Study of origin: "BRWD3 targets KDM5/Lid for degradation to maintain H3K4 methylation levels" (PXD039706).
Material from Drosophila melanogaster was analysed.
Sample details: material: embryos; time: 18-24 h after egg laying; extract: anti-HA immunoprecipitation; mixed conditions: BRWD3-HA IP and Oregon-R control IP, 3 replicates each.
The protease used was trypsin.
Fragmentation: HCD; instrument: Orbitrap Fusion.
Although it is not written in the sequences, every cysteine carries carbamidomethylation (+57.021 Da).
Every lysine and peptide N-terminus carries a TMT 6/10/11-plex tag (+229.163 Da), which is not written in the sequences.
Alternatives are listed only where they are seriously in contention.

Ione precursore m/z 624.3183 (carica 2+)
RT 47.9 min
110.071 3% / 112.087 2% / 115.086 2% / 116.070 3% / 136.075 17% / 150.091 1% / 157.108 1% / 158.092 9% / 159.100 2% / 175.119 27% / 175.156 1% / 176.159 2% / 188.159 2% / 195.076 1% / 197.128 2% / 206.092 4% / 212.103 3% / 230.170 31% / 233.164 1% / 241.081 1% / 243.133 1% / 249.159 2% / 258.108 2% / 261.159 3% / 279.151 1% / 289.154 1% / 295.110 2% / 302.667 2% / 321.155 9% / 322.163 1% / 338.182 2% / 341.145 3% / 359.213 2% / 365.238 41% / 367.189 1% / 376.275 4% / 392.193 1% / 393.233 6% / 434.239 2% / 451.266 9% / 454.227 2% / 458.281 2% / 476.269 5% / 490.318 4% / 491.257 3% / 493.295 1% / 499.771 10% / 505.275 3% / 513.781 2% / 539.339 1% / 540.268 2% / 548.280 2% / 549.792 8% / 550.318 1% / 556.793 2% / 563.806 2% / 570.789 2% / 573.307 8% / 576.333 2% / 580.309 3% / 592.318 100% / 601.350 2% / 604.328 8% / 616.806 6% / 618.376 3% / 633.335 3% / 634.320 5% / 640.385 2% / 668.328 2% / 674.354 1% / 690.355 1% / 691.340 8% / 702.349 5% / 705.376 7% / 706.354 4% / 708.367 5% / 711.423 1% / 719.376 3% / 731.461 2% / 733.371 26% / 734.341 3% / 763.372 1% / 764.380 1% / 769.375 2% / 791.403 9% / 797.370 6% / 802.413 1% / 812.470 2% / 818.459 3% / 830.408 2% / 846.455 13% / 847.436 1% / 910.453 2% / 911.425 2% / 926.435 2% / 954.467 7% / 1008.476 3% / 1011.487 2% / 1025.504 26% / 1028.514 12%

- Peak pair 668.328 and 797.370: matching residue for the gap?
  The separation is 129.042, consistent with glutamate (E) at residue mass 129.043.

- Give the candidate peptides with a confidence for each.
  YM[Oxidation]QELYR (confident)

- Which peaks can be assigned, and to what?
  175.119 = y1; 338.182 = y2; 451.266 = y3; 580.309 = y4; 708.367 = y5; 393.233 = b1; 540.268 = b2; 668.328 = b3; 797.370 = b4; 910.453 = b5; 157.108 = y1-H2O; 158.092 = y1-NH3; 321.155 = y2-NH3; 434.239 = y3-NH3; 690.355 = y5-H2O; 691.340 = y5-NH3; 791.403 = y6-CH4SO; 476.269 = b2-CH4SO; 604.328 = b3-CH4SO; 733.371 = b4-CH4SO; 846.455 = b5-CH4SO; 365.238 = a1; 769.375 = a4; 592.318 = parent-CH4SO++; 112.087 = imm R-NH3; 136.075 = imm Y; 230.170 = cleaved tag